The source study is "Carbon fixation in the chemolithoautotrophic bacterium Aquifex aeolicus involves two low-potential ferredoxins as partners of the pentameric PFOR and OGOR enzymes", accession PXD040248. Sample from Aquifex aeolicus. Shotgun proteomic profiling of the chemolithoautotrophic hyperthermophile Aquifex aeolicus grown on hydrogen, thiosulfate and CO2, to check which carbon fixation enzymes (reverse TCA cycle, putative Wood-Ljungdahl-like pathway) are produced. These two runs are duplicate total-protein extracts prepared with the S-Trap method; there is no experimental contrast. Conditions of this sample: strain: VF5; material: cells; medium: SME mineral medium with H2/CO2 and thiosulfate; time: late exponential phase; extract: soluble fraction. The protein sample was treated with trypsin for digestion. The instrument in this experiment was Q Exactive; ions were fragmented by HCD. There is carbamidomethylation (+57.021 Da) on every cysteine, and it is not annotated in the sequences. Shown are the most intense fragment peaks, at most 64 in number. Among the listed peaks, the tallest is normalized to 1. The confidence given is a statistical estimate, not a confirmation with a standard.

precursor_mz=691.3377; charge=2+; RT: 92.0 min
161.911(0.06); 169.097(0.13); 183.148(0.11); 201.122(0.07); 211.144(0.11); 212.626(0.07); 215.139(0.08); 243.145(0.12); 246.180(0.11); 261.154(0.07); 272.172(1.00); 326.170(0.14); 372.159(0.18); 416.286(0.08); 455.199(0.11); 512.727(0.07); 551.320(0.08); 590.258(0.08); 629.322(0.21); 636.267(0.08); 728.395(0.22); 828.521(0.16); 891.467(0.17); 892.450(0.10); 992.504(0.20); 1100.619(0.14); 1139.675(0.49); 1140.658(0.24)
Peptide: ELM(+15.99)TYVLEDPR 99%
Chemical formula: C60H96N14O21S | Calculated monoisotopic mass: 1380.6595 Da | Error: +1.0 ppm | Matched intensity: 49% | Bonds covered: 5 of 10 | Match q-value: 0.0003 | Protein: Phosphate-specific transport system accessory protein PhoU homolog (phoU, O67053) | Residues: 163-173 | Organism: Aquifex aeolicus
Peak labels: 215.14 = a2, 272.17 = y2, 326.17 = b3-CH4SO, 372.16 = b3-H2O, 629.32 = y5, 636.27 = b5-H2O, 728.40 = y6, 891.47 = y7, 992.50 = y8